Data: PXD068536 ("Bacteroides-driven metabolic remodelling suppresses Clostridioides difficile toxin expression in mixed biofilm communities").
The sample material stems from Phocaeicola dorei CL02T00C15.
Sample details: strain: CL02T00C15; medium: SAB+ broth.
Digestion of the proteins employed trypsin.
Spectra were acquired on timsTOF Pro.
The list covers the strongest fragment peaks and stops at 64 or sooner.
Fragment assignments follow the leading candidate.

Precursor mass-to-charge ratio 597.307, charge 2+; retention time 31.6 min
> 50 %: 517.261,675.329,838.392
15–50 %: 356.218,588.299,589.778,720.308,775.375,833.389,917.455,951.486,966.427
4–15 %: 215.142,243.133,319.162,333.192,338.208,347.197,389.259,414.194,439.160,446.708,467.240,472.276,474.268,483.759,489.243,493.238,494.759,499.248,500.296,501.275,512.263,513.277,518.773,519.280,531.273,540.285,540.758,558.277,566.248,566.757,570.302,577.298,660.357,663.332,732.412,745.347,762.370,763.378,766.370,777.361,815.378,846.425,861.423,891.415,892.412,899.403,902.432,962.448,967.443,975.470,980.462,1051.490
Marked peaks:
* 319.162 = y_3
* 517.261 = y_5
* 588.299 = y_6
* 675.329 = y_7
* 838.392 = y_8
* 951.486 = y_9
* 243.133 = b_2
* 356.218 = b_3
* 519.280 = b_4
* 499.248 = y_5-H2O
* 467.240 = y_9-H2O++
* 338.208 = b_3-H2O
* 501.275 = b_4-H2O
* 215.142 = a_2
Top hit: EILYSAPTN(+0.98)GK [strong, 95%]
Mods: deamidation on N9
Calculated monoisotopic mass: 1192.5976 Da
Intensity explained: 42%
Bonds covered: 6 of 10
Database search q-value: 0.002
Precursor neutral mass: 1192.599 Da
Order taken from the database: E1-I2, P7-T8, N9-K11